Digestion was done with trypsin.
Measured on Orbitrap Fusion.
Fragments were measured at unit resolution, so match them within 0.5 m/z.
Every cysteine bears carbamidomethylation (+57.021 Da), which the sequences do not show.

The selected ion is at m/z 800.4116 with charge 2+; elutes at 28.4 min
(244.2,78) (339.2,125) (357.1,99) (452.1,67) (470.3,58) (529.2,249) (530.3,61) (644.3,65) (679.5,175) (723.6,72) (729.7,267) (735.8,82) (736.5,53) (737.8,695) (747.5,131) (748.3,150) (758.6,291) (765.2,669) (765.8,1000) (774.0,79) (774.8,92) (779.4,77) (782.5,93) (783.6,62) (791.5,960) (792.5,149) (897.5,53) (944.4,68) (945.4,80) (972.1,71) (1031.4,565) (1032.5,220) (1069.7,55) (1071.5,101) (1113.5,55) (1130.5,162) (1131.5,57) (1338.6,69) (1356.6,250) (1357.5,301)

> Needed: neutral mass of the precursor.
1598.809 Da, which is the difference m/z − 1.00728 multiplied by 2.

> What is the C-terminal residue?
K, lysine.

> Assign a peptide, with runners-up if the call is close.
ELNLVSWNDREPK
Estimated confidence: 99%

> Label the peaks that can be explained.
p-H2O++ = 791.5; y8 = 1031.4; y11 = 1357.5; b11 = 1356.6; y4 = 529.2; y8 iso1 = 1032.5; y11++ = 679.5; y9 = 1130.5; b3-H2O = 339.2; b9 = 1071.5; b3 = 357.1; y12++ = 735.8; y2 = 244.2; b11-H2O = 1338.6; y7 = 944.4; b4-H2O = 452.1; y5 = 644.3; y4 iso1 = 530.3; b4 = 470.3; y9 iso1 = 1131.5; y9-NH3 = 1113.5

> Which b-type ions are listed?
b3, b4, b9 and b11.

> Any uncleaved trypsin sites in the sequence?
1 in total, after R10.

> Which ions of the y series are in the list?
y2, y4, y5, y7, y8, y9, y11 and y12.